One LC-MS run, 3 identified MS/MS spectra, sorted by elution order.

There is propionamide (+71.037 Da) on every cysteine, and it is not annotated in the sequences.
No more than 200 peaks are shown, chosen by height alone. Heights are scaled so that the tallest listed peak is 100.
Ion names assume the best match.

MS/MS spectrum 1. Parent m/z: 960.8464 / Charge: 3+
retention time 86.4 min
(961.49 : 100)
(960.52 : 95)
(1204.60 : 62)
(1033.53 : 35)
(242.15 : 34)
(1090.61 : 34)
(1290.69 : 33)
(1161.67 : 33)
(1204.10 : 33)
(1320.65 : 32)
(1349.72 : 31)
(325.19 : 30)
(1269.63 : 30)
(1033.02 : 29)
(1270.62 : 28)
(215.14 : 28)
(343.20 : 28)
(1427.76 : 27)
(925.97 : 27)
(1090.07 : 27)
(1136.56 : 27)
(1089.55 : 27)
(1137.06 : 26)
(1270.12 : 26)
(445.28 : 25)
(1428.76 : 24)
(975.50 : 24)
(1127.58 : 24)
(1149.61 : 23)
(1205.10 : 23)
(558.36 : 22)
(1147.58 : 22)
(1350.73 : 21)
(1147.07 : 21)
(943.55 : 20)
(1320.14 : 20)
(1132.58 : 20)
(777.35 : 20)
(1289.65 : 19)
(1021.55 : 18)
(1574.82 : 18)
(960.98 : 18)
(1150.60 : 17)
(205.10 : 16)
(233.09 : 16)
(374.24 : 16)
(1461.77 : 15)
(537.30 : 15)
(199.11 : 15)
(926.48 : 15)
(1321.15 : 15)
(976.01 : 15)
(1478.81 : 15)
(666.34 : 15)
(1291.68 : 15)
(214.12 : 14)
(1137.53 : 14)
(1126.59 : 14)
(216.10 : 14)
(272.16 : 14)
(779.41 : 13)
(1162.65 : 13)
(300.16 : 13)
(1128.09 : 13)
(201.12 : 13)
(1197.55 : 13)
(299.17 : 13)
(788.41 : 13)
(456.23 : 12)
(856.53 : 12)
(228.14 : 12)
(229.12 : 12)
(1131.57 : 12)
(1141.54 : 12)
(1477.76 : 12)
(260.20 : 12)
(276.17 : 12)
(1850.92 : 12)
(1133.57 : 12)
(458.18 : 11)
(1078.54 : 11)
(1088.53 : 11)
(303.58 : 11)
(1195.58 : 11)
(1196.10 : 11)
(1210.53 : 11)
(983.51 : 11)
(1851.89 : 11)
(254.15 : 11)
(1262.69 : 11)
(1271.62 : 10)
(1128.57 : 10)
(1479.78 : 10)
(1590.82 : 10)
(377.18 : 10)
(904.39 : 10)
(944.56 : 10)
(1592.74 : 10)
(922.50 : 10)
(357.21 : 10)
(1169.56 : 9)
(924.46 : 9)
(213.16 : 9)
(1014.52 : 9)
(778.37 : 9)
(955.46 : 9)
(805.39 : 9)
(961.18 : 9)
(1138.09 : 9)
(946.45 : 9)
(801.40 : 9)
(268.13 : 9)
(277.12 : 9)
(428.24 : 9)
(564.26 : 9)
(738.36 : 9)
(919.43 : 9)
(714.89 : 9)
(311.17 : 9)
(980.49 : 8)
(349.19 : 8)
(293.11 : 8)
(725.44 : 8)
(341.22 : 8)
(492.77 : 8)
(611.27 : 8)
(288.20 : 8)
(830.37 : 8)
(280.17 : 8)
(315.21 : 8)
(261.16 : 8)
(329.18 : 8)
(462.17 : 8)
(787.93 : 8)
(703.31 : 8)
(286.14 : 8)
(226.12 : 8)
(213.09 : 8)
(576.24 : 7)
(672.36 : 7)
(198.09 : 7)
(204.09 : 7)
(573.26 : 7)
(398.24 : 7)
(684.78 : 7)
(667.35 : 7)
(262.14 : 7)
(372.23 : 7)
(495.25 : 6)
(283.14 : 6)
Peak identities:
mz,ion
262.14,y2 +DK
537.30,y4 +FK
666.34,y5 +E
779.41,y6 +L
1021.55,y8 +EL
1149.61,y9 +Q
1262.69,y10 +L
1349.72,y11 +S
1477.76,y12 +Q
1127.58,y18^2
199.11,b2 +TP
286.14,b3 +S
1126.59,b10
1289.65,b11 +Y
372.23,y3-18
1132.58,y9-17
268.13,b3-18
495.25,b5-18
922.50,b9-18
667.35,y5 M+1
1133.57,y9-17 M+1
1150.60,y9 M+1
1350.73,y11 M+1
Top hit: TPSVQLVQSWYIQSLQELLEFKDK selected as M+1
Posterior probability: 90%
Next best: none in contention
Calculated mass: 2878.5117 Da
Bonds covered: 14 of 23
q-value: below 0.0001

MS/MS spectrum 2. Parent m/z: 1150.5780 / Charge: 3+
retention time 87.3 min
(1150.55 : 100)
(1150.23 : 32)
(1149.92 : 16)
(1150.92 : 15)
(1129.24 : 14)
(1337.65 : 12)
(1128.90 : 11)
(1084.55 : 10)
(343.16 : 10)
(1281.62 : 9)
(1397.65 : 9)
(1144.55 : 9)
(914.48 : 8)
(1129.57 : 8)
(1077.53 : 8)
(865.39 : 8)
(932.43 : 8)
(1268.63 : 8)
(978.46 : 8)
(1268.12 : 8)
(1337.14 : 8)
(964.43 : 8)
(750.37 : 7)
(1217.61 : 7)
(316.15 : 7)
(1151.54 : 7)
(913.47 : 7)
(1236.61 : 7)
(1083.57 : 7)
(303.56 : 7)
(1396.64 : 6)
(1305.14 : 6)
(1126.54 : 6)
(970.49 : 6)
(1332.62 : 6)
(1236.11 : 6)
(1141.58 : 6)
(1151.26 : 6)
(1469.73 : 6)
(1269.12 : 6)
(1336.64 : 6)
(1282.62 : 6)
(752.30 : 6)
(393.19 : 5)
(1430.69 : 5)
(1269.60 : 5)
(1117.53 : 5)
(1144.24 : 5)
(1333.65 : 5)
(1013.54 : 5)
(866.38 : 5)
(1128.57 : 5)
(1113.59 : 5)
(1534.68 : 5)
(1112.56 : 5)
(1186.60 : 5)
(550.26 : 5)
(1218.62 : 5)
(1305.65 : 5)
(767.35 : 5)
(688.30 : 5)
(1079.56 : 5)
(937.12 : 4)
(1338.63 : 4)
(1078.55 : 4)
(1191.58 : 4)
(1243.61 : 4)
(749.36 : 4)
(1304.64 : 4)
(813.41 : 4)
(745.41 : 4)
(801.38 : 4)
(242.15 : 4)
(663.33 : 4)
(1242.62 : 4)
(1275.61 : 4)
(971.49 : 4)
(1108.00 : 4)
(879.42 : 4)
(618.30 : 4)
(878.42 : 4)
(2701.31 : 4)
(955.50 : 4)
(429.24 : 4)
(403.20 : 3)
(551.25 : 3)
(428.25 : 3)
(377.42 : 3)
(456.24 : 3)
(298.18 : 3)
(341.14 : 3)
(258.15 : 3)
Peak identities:
mz,ion
393.19,y3 +M(ox)AR
749.36,y6 +QID
964.43,y9 +SGA
1077.53,y10 +L
1281.62,y12 +GF
1396.64,y13 +D
767.35,y14^2 +H
1126.54,y21^2
1268.12,y24^2 +GIL
1336.64,y25^2 +H
316.15,b3 +LSD
429.24,b4 +L
663.33,b6 +YA
913.47,b8 +LH
970.49,b9 +G
1083.57,b10 +I
1112.56,b21^2
1242.62,b23^2 +FL
1013.54,y10-64
1117.53,y21-18^2
1236.11,y24-64^2
1304.64,y25-64^2
1128.57,prec-64^3
1144.24,prec-17^3
258.15,internal-LSG
750.37,y6 M+1
914.48,b8 M+1
971.49,b9 M+1
1128.90,prec-64^3 M+1
1129.24,prec-64^3 M+2
1129.57,prec-64^3 M+3
1236.61,y24-64^2 M+1
1282.62,y12 M+1
1305.14,y25-64^2 M+1
1305.65,y25-64^2 M+2
1337.14,y25^2 M+1
1337.65,y25^2 M+2
1397.65,y13 M+1
Top hit: LSDLYALHGILTNAGDFLHDGFLSGAQIDM(ox)AR selected as M+2
Posterior probability: 99%
Next best: none in contention
Calculated mass: 3446.6929 Da
Bonds covered: 16 of 31
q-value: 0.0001

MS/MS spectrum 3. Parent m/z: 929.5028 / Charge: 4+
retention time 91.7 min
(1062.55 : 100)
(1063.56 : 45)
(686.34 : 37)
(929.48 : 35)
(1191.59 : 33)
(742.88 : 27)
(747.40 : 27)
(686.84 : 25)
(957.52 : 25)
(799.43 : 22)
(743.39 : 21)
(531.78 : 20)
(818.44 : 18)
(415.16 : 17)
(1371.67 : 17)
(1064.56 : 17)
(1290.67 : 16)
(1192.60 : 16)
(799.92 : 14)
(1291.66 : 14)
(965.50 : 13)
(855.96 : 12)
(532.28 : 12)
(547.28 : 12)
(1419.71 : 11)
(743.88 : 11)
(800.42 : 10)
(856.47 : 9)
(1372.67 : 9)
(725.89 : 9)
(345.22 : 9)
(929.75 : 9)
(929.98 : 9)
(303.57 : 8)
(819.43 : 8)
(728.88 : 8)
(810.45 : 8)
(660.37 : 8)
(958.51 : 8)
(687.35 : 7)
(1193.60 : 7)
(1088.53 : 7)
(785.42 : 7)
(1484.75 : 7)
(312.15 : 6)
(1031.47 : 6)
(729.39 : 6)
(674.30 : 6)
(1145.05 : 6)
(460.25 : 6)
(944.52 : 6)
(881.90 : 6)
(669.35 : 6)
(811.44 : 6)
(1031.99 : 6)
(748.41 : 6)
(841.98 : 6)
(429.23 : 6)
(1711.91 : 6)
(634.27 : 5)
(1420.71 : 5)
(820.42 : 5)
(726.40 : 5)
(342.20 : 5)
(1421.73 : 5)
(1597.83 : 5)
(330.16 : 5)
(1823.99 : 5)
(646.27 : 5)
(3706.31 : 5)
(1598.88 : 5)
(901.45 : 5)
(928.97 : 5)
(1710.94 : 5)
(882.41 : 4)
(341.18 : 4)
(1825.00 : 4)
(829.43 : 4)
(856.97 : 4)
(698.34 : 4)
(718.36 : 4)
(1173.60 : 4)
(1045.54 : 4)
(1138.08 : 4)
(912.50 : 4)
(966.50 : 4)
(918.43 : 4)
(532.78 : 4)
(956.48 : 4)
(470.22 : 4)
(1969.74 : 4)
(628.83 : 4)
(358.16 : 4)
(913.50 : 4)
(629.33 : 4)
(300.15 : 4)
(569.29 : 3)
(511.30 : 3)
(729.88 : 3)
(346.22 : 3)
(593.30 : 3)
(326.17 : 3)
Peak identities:
mz,ion
345.22,y3 +AVR
460.25,y4 +D
547.28,y5 +S
660.37,y6 +L
747.40,y7 +S
818.44,y8 +A
965.50,y9 +F
1062.55,y10 +P
531.78,y10^2
1191.59,y11 +E
1290.67,y12 +V
1419.71,y13 +E
511.30,b4
810.45,b7 +LAD
957.52,b8 +F
628.83,b11^2 +PMA
1371.67,b12 +D
686.34,b12^2
1484.75,b13 +L
742.88,b13^2
1597.83,b14 +L
799.43,b14^2
1710.94,b15 +L
855.96,b15^2
1823.99,b16 +I
912.50,b16^2
1045.54,y10-17
1173.60,y11-18
1711.91,b32-18^2
300.15,internal-LAD
312.15,internal-SLE-18
326.17,internal-VEP
330.16,internal-SLE
342.20,internal-DLL
358.16,internal-EVE
415.16,internal-PMAD
429.23,internal-SLEV
532.28,y10^2 M+1
532.78,y10^2 M+2
629.33,b11^2 M+1
686.84,b12^2 M+1
687.35,b12^2 M+2
743.39,b13^2 M+1
799.92,b14^2 M+1
800.42,b14^2 M+2
856.47,b15^2 M+1
856.97,b15^2 M+2
1063.56,y10 M+1
1064.56,y10 M+2
1192.60,y11 M+1
1193.60,y11 M+2
1372.67,b12 M+1
1420.71,y13 M+1
1825.00,b16 M+1
Top hit: FLLHLADFPMADLLLILGTSLEVEPFASLSDAVR selected as M+1
Posterior probability: 99%
Next best: none in contention
Calculated mass: 3712.9790 Da
Bonds covered: 20 of 33
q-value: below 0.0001

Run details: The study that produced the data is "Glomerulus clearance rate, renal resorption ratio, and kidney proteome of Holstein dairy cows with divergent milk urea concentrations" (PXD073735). Organism of origin: Bos taurus. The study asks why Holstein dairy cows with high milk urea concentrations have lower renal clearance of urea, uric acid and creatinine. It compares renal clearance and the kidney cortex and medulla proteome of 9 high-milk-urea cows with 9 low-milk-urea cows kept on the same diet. Kidney cortex and medulla powder was lysed, separated by SDS-PAGE, and each lane cut into 10 slices for in-gel trypsin digestion. Peptides were run on EASY-nLC 1200 C18 nanoLC with a Q Exactive HF Orbitrap; slice data merged per animal. Recorded for this sample: strain: German Holstein; material: kidney cortex and medulla; medium: total mixed ration, 15% crude protein. The protease here was trypsin. Spectra were acquired on Q Exactive HF.